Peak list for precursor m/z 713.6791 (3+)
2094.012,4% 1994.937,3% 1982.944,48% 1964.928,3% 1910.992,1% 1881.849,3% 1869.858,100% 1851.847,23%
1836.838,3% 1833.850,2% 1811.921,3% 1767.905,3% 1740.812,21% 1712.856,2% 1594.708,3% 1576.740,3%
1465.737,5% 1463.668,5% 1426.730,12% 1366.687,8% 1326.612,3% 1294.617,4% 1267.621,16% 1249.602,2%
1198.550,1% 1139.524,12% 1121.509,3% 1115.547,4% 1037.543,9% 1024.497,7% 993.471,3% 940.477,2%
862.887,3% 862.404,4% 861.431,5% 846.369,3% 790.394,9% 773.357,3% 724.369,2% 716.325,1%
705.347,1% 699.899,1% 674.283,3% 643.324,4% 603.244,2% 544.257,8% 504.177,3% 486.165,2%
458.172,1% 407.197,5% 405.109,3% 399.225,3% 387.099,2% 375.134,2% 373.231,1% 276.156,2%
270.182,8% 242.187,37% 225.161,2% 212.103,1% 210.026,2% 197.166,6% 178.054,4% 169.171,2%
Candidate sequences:
* (cam)-VIEC(cam)DVVKDYAFVHMEK 85%
* something else 15%
Modifications: carbamidomethylation on the N-terminus and carbamidomethylation on C4
Precursor mass error: -1.0 ppm
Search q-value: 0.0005
Protein: RNA-binding protein 14 (RBM14, Q96PK6)
Position in protein: 105-121
Precursor neutral mass: 2138.015 Da
Fragment annotation:
2094.012,4%[none] 1994.937,3%[none] 1982.944,48%[y16+] 1964.928,3%[y16-H2O+] 1910.992,1%[none] 1881.849,3%[none] 1869.858,100%[y15+] 1851.847,23%[y15-H2O+]
1836.838,3%[none] 1833.850,2%[none] 1811.921,3%[none] 1767.905,3%[none] 1740.812,21%[y14+] 1712.856,2%[none] 1594.708,3%[none] 1576.740,3%[none]
1465.737,5%[none] 1463.668,5%[none] 1426.730,12%[none] 1366.687,8%[y11+] 1326.612,3%[none] 1294.617,4%[none] 1267.621,16%[y10+] 1249.602,2%[y10-H2O+]
1198.550,1%[none] 1139.524,12%[y9+] 1121.509,3%[y9-H2O+] 1115.547,4%[b9+] 1037.543,9%[none] 1024.497,7%[y8+] 993.471,3%[none] 940.477,2%[none]
862.887,3%[none] 862.404,4%[y14-NH3++] 861.431,5%[y7+] 846.369,3%[none] 790.394,9%[y6+] 773.357,3%[b6+] 724.369,2%[y12-H2O++] 716.325,1%[none]
705.347,1%[none] 699.899,1%[none] 674.283,3%[b5+] 643.324,4%[y5+] 603.244,2%[none] 544.257,8%[y4+] 504.177,3%[internal EC(cam)DV] 486.165,2%[none]
458.172,1%[none] 407.197,5%[y3+] 405.109,3%[internal EC(cam)D] 399.225,3%[b3+] 387.099,2%[internal EC(cam)D-H2O] 375.134,2%[internal C(cam)DV] 373.231,1%[none] 276.156,2%[y2+]
270.182,8%[b2+] 242.187,37%[a2+] 225.161,2%[none] 212.103,1%[none] 210.026,2%[none] 197.166,6%[none] 178.054,4%[none] 169.171,2%[none]

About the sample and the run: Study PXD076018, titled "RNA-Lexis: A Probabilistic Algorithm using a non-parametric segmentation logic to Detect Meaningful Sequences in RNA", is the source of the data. Origin (species): Homo sapiens. Enzymatic digestion was performed using trypsin. The measurements were made on Orbitrap Exploris 480. Processing: isotope clusters collapsed and converted to charge 1; other peaks left as measured.